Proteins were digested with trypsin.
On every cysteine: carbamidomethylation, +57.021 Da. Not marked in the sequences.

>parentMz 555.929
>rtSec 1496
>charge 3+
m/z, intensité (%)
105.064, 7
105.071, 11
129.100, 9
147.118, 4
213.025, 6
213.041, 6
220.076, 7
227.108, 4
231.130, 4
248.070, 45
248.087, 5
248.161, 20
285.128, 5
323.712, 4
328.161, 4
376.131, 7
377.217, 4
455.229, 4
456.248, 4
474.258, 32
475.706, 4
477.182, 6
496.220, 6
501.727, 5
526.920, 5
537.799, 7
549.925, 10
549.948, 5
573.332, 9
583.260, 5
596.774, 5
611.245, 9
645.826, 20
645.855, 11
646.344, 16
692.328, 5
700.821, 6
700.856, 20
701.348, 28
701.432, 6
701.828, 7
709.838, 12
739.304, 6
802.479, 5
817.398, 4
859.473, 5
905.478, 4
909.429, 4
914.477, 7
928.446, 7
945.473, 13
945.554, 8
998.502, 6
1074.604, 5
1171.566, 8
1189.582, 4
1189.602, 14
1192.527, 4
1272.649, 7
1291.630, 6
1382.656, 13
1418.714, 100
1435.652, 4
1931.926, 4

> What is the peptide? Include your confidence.
SCQTDQSGTKVPETK
P(correct): 0.99
Competing matches: none found

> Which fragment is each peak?
a2 (220.076), y2-17 (231.130), b2 (248.070), y2 (248.161), b3 (376.131), y4-18 (456.248), y4 (474.258), b4 (477.182), y14(3+) (526.920), y10(2+) (537.799), prec-18(3+) (549.925), y5 (573.332), b11(2+) (596.774), y12(2+) (645.826), b13-18(2+) (700.821), y13-18(2+) (700.856), y13-17(2+) (701.348), y6 (701.432), y7 (802.479), y8 (859.473), y11 (1189.602), b11 (1192.527), y12-18 (1272.649), y13 (1418.714)